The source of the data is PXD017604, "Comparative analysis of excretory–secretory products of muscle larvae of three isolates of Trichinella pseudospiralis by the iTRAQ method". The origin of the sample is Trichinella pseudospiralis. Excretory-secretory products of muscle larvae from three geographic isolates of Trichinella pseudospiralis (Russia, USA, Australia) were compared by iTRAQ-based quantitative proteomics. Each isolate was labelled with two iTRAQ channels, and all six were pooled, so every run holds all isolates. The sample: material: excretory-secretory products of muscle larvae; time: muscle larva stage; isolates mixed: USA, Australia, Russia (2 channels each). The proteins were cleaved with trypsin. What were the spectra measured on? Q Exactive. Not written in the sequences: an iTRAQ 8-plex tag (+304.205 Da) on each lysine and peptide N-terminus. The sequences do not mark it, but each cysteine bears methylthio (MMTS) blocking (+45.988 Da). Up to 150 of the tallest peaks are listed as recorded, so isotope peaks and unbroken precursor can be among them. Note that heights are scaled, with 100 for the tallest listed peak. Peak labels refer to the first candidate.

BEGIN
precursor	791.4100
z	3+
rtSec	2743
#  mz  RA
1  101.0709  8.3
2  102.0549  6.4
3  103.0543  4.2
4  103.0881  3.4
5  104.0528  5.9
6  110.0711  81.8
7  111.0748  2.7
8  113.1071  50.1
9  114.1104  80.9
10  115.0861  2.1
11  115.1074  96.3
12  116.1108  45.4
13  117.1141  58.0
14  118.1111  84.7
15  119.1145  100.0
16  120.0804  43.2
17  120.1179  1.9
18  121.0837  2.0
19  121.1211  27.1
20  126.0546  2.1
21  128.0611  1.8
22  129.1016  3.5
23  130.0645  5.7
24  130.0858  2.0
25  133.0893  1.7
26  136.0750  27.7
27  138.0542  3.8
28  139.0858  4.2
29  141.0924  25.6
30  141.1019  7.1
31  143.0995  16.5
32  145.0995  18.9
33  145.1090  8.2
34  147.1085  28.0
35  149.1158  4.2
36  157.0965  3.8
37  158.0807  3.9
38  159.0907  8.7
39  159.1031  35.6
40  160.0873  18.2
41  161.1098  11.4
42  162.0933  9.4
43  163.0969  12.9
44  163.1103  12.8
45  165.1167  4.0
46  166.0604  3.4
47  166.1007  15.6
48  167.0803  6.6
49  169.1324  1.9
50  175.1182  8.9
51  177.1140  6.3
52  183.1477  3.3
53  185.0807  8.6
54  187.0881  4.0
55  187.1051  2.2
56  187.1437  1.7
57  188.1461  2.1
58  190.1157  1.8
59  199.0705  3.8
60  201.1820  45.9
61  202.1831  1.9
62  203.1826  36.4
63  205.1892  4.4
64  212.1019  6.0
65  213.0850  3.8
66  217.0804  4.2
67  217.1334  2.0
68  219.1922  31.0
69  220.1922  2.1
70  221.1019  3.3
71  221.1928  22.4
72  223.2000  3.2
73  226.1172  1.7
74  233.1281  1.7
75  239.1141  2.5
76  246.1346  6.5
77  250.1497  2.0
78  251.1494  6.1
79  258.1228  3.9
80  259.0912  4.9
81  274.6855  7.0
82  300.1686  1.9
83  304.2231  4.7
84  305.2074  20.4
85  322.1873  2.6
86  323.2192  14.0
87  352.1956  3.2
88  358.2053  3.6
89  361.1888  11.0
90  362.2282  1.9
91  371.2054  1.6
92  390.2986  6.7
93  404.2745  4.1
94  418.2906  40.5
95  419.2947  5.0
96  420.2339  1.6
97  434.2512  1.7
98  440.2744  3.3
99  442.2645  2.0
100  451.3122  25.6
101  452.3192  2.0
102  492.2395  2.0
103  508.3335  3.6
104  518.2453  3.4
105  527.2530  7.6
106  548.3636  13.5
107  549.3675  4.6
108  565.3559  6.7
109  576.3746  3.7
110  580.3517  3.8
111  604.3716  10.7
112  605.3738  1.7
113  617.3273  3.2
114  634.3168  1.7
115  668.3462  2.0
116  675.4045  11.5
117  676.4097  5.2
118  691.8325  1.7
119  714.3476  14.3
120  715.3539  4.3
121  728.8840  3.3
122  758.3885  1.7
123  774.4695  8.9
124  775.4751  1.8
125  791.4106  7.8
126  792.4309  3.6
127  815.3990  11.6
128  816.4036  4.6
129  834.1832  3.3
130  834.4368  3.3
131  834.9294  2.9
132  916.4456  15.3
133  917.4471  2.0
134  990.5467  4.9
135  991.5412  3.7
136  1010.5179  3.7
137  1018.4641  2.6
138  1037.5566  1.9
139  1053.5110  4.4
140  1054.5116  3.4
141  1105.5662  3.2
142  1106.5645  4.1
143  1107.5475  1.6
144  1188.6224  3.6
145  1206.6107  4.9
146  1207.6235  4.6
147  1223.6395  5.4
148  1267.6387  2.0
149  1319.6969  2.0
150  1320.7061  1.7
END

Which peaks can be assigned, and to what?
y1 +K	451.31
y2 +G	508.33
y3 +G	565.36
y4 +C	714.35
y5 +T	815.40
y6 +T	916.45
y7 +H	1053.51
y7²⁺	527.25
y9 +TL	1267.64
y9²⁺	634.32
y10²⁺ +N[Deamidated]	691.83
b1 +I	418.29
b2 +W	604.37
b3 +A	675.40
b4 +V	774.47
b6 +TD	990.55
b7 +N[Deamidated]	1105.57
b8 +T	1206.61
b9 +L	1319.70
b10²⁺ +H	728.88
y7-H2O²⁺	518.25
b8-H2O	1188.62
a1	390.30
a2	576.37
internal TLH	352.20
imm H	110.07
imm W	159.09
cleaved tag	305.21
reporter	113.11
reporter	114.11
reporter	115.11
reporter	116.11
reporter	117.11
reporter	118.11
reporter	119.11
reporter	120.12
reporter	121.12
imm H iso1	111.07
b1 iso1	419.29
y1 iso1	452.32
b2 iso1	605.37
b3 iso1	676.41
y4 iso1	715.35
b4 iso1	775.48
y5 iso1	816.40
y6 iso1	917.45
b6 iso1	991.54
y7 iso1	1054.51
b7 iso1	1106.56
b8 iso1	1207.62
b9 iso1	1320.71

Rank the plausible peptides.
IWAVTDN[Deamidated]TLHTTCGGK
Chance of being right: 99%
Competing matches: none